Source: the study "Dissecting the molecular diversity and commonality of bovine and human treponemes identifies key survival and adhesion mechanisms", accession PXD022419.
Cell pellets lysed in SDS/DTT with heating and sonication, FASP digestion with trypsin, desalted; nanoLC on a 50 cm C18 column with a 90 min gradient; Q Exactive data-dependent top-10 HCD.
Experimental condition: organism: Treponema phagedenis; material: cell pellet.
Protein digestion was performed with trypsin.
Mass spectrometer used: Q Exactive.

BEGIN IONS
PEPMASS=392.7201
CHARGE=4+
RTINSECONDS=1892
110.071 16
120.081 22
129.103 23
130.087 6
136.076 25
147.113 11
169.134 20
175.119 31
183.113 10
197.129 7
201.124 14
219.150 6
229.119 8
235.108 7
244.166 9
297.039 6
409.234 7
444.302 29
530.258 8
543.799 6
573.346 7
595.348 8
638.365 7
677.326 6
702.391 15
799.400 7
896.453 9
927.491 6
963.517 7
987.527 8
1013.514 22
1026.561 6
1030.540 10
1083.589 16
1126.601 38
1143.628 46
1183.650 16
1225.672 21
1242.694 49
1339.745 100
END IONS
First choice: IDPVIGRDEEIRR
Conf.: 0.99
Mods: none; Precursor error: +2.2 ppm; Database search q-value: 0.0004; Order not fixed by the main ion series: I1-D2, R7-D8, I11-R12
Interpreted peaks: y1 175.119; y3 444.302; y4 573.346; y5 702.391; y8 1030.540; y9 1143.628; y10 1242.694; y11 1339.745; b2 229.119; b6 595.348; y6-H2O 799.400; y8-NH3 1013.514; y9-NH3 1126.601; y10-NH3 1225.672; a2 201.124; internal-PV-CO 169.134; internal-PV 197.129; internal-PVIGRD 638.365